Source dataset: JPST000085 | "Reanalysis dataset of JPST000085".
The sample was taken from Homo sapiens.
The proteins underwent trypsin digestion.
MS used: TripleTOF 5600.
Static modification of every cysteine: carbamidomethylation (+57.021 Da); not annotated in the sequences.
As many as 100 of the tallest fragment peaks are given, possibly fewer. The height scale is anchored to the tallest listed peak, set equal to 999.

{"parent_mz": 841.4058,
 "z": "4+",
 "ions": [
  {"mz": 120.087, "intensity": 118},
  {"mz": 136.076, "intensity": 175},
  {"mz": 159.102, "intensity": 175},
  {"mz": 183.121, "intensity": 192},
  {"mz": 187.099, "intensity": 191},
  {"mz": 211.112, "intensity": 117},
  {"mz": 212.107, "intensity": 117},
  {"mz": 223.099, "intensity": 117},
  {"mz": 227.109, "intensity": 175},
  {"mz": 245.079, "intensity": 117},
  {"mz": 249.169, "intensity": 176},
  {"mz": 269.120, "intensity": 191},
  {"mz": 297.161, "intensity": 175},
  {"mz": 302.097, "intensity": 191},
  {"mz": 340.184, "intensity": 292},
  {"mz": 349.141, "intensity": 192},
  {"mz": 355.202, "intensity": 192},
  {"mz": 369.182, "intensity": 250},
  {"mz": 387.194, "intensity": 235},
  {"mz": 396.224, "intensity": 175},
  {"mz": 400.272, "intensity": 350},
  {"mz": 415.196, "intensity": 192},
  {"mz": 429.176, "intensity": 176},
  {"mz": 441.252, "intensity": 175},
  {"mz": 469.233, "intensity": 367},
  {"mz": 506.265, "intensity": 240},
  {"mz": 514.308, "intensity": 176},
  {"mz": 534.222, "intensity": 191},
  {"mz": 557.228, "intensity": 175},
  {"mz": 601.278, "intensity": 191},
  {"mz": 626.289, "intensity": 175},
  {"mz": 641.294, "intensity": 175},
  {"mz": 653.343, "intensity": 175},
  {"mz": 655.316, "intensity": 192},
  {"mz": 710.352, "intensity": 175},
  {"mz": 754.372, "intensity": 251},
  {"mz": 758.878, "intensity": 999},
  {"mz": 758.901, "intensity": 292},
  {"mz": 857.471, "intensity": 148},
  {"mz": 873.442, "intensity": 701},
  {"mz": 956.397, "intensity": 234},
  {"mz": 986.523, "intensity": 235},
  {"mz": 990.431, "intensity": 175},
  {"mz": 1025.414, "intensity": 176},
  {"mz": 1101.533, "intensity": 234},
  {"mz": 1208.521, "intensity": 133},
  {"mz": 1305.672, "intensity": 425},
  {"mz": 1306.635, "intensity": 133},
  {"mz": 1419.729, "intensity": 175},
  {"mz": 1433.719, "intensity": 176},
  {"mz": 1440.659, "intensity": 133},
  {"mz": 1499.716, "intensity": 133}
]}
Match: EGDIPEIEWWDSYIIPNGFDLTEENPKR
Confidence: probable, 90%
PTMs: none
Precursor mass error: +4.8 ppm
Source protein: U4/U6 small nuclear ribonucleoprotein Prp3 (PRPF3, O43395)
Organism: Homo sapiens
Observed mass: 3361.594 Da
Order not fixed by the main ion series: E1-D3, I4-I7, E8-I15, N17-F19, T22-E24, P26-R28
Ions assigned: 400.272 y3 | 514.308 y4 | 873.442 y7 | 986.523 y8 | 1101.533 y9 | 710.352 y12++ | 758.878 y13++ | 302.097 b3 | 754.372 b7 | 1499.716 y13-NH3 | 340.184 int(IPE) | 136.076 imm. Y